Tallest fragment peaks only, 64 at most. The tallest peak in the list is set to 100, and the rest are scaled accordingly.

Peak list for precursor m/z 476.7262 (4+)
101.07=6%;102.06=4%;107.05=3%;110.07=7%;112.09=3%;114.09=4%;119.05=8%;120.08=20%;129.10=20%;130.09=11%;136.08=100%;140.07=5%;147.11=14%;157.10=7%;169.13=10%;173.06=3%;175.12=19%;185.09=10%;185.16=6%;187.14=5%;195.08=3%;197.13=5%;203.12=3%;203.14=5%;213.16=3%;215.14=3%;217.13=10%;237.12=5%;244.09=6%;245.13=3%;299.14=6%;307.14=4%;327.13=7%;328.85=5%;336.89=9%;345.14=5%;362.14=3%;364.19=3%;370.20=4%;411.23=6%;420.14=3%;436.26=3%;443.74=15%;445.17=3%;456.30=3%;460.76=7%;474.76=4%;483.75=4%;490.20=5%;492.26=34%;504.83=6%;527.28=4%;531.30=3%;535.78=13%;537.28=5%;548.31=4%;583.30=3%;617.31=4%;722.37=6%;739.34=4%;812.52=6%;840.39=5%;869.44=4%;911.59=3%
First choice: QDTYYYSPFSSPHRR
Est. probability: 0.99
Chemical formula: C86H118N24O26; Calculated mass: 1902.8649 Da; Mass error: +5.7 ppm; Intensity explained: 58%; Bonds covered: 8 of 14; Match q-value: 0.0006
Marked peaks:
101.07 a1
110.07 immonium H
112.09 immonium R-NH3
120.08 immonium F
136.08 immonium Y
157.10 int SP-CO
175.12 y1
185.09 int SP
217.13 int PF-CO
244.09 b2
245.13 int PF
327.13 b3-H2O
345.14 b3
370.20 y6++
443.74 y7++
483.75 y8-NH3++
490.20 b4-H2O
492.26 y8++
535.78 y9++
548.31 y4-NH3
617.31 y10++
722.37 y6-NH3
869.44 y7-NH3

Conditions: The specimen is from Equus caballus. Conditions of this sample: material: synovial fluid; extract: ProteoMiner depleted. Proteins were cut into peptides with trypsin. Acquisition instrument: Q Exactive.